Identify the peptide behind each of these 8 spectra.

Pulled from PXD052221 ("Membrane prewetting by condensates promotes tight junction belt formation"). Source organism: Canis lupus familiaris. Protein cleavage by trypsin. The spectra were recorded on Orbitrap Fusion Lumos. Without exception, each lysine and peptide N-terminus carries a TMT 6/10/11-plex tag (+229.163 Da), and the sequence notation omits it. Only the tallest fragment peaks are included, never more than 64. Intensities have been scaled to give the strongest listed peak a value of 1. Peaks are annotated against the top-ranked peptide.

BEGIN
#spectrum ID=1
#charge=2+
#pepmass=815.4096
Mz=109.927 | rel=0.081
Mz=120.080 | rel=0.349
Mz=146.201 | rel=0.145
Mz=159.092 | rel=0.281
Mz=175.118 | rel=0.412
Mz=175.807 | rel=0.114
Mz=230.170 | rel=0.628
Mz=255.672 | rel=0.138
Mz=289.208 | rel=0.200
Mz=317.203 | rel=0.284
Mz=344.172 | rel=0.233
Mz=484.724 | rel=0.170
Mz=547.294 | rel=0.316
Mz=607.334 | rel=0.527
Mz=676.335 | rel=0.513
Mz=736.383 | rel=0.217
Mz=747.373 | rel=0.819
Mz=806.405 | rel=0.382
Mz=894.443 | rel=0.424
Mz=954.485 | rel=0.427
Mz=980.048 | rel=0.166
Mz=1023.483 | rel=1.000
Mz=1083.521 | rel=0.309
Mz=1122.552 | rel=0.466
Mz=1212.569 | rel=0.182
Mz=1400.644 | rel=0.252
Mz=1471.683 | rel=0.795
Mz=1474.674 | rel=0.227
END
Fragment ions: y1 = 175.118; y4 = 607.334; y5 = 736.383; y7 = 954.485; y8 = 1083.521; y9 = 1212.569; b1 = 317.203; b3 = 547.294; b4 = 676.335; b5 = 747.373; b6 = 894.443; b7 = 1023.483; b8 = 1122.552; y2-NH3 = 344.172; a1 = 289.208; parent-H2O²⁺ = 806.405; immonium F = 120.080; immonium W = 159.092; cleaved tag = 230.170
Matches:
  STEEAFEVFWR (high, 99%)
PTMs: only the fixed ones; Calculated monoisotopic mass: 1628.8038 Da; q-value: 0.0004

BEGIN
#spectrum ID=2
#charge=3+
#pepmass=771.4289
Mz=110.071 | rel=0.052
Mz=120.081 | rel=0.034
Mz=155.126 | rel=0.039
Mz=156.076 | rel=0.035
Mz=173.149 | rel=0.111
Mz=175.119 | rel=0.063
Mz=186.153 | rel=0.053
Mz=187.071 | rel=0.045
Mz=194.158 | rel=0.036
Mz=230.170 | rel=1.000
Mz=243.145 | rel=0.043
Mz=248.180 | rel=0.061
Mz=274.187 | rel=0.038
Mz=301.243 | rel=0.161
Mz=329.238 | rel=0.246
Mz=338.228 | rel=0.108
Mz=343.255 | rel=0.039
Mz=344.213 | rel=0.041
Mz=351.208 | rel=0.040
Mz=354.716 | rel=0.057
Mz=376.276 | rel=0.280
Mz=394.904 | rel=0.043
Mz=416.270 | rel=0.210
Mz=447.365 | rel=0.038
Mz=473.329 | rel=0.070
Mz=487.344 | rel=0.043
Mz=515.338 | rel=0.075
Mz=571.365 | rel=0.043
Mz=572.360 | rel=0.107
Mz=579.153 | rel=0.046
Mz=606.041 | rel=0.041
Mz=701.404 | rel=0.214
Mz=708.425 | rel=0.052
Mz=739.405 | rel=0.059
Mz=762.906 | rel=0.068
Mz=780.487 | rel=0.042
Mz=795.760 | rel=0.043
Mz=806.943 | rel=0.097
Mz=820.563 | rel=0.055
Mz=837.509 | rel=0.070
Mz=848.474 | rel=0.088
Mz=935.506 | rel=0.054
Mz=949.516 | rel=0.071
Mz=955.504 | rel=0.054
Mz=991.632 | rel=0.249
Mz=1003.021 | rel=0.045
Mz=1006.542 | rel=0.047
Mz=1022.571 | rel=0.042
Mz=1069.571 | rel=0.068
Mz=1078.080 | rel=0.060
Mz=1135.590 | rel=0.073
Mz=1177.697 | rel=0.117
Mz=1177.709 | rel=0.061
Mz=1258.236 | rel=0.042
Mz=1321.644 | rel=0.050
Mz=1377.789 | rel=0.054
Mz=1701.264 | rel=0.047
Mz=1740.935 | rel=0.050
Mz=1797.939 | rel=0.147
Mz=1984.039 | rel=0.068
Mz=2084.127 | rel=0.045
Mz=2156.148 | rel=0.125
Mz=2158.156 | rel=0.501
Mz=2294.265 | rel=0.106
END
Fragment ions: y1 = 376.276; y3 = 820.563; y5 = 991.632; y7 = 1177.697; y12 = 1740.935; y13 = 1797.939; y15 = 1984.039; b1 = 329.238; b2 = 416.270; b3 = 515.338; b4 = 572.360; b5 = 701.404; b6 = 848.474; b7 = 935.506; b8 = 1006.542; b9 = 1135.590; b11 = 1321.644; a1 = 301.243; a3 = 487.344; immonium F = 120.081; cleaved tag = 230.170
Matches:
  VSVGEFSAEGEGNSKK (high, 99%)
PTMs: only the fixed ones; Calculated monoisotopic mass: 2311.2628 Da; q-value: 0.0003

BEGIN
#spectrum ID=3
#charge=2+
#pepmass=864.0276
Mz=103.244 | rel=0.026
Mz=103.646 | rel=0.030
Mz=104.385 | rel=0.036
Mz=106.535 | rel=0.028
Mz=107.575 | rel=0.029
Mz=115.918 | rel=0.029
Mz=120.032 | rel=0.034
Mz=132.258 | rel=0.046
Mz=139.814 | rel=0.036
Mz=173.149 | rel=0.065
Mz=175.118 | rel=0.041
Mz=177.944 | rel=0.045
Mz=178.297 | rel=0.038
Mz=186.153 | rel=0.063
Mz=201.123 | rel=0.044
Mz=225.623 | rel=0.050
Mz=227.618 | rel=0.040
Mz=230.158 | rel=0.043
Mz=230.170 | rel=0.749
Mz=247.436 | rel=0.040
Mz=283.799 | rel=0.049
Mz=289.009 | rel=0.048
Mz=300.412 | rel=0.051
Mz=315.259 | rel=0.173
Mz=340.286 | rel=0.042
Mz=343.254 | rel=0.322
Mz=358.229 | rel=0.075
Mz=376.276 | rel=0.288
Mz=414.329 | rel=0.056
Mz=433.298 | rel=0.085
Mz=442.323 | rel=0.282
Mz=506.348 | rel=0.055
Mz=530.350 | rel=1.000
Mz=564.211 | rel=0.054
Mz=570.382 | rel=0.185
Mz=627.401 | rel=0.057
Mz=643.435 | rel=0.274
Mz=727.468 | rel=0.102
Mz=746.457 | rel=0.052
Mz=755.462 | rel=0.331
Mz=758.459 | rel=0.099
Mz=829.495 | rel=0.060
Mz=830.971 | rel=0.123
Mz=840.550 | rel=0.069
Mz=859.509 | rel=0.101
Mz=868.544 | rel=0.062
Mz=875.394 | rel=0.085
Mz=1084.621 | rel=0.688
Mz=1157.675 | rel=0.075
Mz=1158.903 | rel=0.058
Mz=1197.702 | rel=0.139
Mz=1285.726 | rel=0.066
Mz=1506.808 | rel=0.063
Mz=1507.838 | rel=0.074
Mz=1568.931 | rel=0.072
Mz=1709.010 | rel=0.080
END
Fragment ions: y1 = 376.276; y2 = 433.298; y3 = 530.350; y4 = 643.435; y5 = 758.459; y6 = 859.509; y9 = 1157.675; y10 = 1285.726; b1 = 343.254; b2 = 442.323; b3 = 570.382; b4 = 627.401; b5 = 755.462; b6 = 868.544; b8 = 1084.621; b9 = 1197.702; a1 = 315.259; a2 = 414.329; a5 = 727.468; a6 = 840.550; cleaved tag = 230.170
Matches:
  LVQGQLTDIPGK (high, 99%)
PTMs: only the fixed ones; Calculated monoisotopic mass: 1726.0395 Da; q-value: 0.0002

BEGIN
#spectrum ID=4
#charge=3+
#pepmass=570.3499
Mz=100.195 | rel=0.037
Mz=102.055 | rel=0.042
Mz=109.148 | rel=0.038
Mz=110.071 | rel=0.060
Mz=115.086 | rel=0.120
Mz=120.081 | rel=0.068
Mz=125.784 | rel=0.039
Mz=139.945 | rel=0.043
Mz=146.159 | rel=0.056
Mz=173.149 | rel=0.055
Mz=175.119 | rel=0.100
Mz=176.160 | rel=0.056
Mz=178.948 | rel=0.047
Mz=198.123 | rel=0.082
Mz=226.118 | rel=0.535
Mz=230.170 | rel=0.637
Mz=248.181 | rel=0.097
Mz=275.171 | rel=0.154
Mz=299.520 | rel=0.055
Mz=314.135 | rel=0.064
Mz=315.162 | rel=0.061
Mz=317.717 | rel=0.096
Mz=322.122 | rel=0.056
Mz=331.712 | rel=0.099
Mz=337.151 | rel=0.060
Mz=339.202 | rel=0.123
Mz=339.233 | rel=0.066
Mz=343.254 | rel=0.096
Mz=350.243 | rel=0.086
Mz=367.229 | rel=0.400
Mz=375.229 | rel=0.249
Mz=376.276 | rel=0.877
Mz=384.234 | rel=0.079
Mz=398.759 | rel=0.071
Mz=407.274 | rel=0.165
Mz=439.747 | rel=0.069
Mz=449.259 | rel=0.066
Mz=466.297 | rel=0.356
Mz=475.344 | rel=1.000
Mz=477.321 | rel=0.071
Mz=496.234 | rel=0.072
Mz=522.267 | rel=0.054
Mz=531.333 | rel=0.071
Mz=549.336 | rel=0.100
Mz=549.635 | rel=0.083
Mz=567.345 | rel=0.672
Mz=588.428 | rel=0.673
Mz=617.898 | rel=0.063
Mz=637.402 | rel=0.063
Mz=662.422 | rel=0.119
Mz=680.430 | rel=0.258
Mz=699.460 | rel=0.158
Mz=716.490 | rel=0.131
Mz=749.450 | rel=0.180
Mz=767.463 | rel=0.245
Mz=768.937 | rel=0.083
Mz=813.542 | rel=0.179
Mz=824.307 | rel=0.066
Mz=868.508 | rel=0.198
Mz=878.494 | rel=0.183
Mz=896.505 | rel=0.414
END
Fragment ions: y1 = 376.276; y2 = 475.344; y3 = 588.428; y4 = 716.490; y5 = 813.542; y5²⁺ = 407.274; b1 = 367.229; b2 = 466.297; b3 = 567.345; b4 = 680.430; b5 = 767.463; b5²⁺ = 384.234; b6 = 896.505; y4-NH3 = 699.460; y5-NH3²⁺ = 398.759; b3-H2O = 549.336; b3-H2O²⁺ = 275.171; b4-H2O = 662.422; b4-H2O²⁺ = 331.712; b5-H2O = 749.450; b5-H2O²⁺ = 375.229; b6-H2O = 878.494; b6-H2O²⁺ = 439.747; a1 = 339.233; a6 = 868.508; PQ-CO internal = 198.123; PQ internal = 226.118; SEP internal = 314.135; PQI internal = 339.202; immonium E = 102.055; immonium H = 110.071; cleaved tag = 230.170
Matches:
  HVTLSEPQIVK (high, 99%)
PTMs: only the fixed ones; Calculated monoisotopic mass: 1708.0289 Da; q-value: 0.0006

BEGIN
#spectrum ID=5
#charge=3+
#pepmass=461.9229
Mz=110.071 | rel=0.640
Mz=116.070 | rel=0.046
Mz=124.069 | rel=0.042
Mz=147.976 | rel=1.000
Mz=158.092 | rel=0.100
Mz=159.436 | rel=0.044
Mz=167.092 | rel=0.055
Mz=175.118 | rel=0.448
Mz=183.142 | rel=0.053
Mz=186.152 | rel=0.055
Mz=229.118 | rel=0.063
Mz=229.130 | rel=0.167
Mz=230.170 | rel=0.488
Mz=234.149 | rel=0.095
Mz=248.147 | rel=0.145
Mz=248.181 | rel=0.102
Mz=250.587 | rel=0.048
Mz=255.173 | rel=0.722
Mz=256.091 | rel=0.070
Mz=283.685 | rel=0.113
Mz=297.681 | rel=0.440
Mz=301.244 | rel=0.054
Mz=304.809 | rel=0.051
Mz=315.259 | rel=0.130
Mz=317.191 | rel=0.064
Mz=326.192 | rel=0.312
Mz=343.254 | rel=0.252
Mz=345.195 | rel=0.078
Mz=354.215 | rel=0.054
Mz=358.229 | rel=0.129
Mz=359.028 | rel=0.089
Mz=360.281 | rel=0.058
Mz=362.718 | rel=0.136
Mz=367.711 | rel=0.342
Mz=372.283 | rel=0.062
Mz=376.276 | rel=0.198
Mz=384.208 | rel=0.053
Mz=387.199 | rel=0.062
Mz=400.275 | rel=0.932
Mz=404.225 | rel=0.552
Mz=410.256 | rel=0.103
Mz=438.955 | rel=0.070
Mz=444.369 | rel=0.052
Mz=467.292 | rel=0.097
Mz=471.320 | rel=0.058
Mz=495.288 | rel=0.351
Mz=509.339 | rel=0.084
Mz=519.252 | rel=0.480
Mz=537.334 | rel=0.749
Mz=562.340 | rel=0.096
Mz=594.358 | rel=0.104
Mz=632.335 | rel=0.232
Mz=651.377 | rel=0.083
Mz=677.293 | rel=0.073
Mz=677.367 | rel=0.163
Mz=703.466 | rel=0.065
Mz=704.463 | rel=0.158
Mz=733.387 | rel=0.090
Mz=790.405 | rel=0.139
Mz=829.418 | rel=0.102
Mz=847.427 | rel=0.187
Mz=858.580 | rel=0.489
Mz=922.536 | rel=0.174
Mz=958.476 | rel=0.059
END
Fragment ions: y1 = 175.118; y3 = 317.191; y4 = 404.225; y5 = 519.252; y6 = 632.335; y7 = 733.387; y8 = 790.405; y9 = 847.427; b1 = 343.254; b2 = 400.275; b3 = 537.334; b4 = 594.358; b4²⁺ = 297.681; b5 = 651.377; b5²⁺ = 326.192; y1-NH3 = 158.092; y2-NH3 = 229.130; y4-NH3 = 387.199; y9-H2O = 829.418; b6-H2O²⁺ = 367.711; a1 = 315.259; a2 = 372.283; a3 = 509.339; LD internal = 229.118; immonium H = 110.071; cleaved tag = 230.170
Matches:
  IGHGGTLDSAAR (high, 99%)
PTMs: only the fixed ones; Calculated monoisotopic mass: 1382.7469 Da; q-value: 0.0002

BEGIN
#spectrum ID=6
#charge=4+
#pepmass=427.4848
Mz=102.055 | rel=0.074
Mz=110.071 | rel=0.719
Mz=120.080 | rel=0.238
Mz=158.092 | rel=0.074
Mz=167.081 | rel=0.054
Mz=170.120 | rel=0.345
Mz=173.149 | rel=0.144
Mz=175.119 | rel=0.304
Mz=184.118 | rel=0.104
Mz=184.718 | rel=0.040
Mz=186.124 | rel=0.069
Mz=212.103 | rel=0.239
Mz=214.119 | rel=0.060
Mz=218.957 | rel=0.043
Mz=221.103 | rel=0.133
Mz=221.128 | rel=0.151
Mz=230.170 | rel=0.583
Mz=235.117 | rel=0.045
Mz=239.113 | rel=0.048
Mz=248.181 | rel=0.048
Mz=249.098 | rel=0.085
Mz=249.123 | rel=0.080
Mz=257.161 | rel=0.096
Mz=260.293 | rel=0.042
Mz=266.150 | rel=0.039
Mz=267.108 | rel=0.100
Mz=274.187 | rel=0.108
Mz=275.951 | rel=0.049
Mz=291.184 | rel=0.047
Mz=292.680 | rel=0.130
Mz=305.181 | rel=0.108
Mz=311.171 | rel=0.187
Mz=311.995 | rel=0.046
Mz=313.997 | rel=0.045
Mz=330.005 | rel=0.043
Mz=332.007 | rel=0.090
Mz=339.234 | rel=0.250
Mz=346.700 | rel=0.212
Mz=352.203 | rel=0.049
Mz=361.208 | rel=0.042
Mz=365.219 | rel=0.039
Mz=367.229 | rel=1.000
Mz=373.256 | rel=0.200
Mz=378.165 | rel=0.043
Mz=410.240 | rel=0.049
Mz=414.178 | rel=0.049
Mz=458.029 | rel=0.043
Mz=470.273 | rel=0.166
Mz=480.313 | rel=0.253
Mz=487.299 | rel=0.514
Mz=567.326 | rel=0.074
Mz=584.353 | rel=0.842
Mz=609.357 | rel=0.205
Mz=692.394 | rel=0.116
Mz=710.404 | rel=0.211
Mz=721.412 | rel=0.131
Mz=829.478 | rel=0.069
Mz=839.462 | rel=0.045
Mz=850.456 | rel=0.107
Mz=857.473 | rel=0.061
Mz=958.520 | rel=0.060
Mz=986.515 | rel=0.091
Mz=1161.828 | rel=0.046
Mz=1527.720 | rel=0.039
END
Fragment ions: y1 = 175.119; y2 = 274.187; y3 = 373.256; y4 = 487.299; y5 = 584.353; y5²⁺ = 292.680; y6 = 721.412; y6²⁺ = 361.208; y7 = 850.456; b1 = 367.229; b1²⁺ = 184.118; b2 = 480.313; b3 = 609.357; b3²⁺ = 305.181; b4 = 710.404; b5 = 857.473; b6 = 986.515; y1-NH3 = 158.092; y2-NH3 = 257.161; y4-NH3 = 470.273; y5-NH3 = 567.326; b4-H2O = 692.394; b4-H2O²⁺ = 346.700; b5-H2O = 839.462; a1 = 339.234; a5 = 829.478; a6 = 958.520; NV-CO internal = 186.124; PN internal = 212.103; NV internal = 214.119; TF-CO internal = 221.128; HP internal = 235.117; EH-CO internal = 239.113; EH-H2O internal = 249.098; TF internal = 249.123; EH internal = 267.108; PNV internal = 311.171; ETF internal = 378.165; PNVV internal = 410.240; FEH internal = 414.178; immonium E = 102.055; immonium H = 110.071; immonium F = 120.080; cleaved tag = 230.170
Matches:
  HLETFEHPNVVR (high, 99%)
PTMs: only the fixed ones; Calculated monoisotopic mass: 1705.9103 Da; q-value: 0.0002

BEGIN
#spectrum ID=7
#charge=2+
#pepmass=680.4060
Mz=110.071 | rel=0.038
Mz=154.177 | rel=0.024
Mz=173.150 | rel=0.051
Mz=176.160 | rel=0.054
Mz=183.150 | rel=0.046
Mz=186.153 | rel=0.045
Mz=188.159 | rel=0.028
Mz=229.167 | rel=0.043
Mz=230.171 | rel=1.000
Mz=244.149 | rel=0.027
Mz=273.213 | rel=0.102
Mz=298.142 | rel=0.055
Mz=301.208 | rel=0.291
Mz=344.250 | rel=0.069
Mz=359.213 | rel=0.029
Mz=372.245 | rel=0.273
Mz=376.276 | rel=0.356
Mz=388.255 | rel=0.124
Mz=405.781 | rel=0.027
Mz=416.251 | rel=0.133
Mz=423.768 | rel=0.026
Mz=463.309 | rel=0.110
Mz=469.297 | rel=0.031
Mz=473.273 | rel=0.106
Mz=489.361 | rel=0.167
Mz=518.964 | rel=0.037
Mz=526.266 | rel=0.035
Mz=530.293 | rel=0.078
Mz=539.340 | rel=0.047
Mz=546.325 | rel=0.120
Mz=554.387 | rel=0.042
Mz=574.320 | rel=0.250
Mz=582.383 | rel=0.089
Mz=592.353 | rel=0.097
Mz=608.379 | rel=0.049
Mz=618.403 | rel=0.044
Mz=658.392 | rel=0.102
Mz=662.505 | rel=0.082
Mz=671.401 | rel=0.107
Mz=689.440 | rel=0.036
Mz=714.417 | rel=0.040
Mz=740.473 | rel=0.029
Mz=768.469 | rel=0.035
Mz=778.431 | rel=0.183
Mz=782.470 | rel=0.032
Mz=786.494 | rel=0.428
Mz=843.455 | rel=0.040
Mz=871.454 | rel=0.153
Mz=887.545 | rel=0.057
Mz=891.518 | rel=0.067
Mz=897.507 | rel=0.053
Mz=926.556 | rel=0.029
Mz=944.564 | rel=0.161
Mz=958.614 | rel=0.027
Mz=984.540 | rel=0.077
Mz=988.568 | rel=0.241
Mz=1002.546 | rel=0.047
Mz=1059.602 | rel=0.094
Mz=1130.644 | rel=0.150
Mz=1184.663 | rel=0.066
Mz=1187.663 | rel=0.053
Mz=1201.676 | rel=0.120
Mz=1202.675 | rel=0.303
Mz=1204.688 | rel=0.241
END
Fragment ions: y1 = 376.276; y2 = 463.309; y3 = 592.353; y4 = 778.431; y5 = 891.518; y6 = 988.568; y7 = 1059.602; b1 = 301.208; b2 = 372.245; b3 = 469.297; b4 = 582.383; b5 = 768.469; b6 = 897.507; b7 = 984.540; a1 = 273.213; a2 = 344.250; a4 = 554.387; a5 = 740.473; parent-H2O²⁺ = 671.401; PLWE internal = 526.266; cleaved tag = 230.171
Matches:
  AAPLWESK (high, 99%)
PTMs: only the fixed ones; Calculated monoisotopic mass: 1358.7964 Da; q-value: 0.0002

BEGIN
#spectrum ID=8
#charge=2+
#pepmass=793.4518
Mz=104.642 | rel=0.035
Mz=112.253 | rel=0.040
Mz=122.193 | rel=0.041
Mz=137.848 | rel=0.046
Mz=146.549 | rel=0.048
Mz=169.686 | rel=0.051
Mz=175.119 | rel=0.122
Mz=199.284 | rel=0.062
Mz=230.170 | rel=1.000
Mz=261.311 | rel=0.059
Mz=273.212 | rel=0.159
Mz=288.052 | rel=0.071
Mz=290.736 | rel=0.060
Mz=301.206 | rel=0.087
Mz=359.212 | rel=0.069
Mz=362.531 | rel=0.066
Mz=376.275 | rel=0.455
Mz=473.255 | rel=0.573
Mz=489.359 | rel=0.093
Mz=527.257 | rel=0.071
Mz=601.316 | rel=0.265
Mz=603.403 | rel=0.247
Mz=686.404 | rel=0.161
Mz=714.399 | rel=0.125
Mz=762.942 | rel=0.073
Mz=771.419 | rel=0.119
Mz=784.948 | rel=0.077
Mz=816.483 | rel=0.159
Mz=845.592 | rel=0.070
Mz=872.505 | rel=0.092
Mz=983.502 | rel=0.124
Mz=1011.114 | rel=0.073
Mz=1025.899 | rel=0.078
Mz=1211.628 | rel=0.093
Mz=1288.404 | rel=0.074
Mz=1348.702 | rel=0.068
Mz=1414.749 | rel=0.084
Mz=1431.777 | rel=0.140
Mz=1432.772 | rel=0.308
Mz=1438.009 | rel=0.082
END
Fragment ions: y1 = 376.275; y2 = 489.359; y3 = 603.403; y6 = 872.505; b1 = 301.206; b3 = 473.255; b4 = 601.316; b5 = 714.399; b6 = 771.419; b8 = 983.502; a1 = 273.212; a5 = 686.404; cleaved tag = 230.170
Matches:
  AGDQLGPDNLK (high, 99%)
PTMs: only the fixed ones; Calculated monoisotopic mass: 1584.8877 Da; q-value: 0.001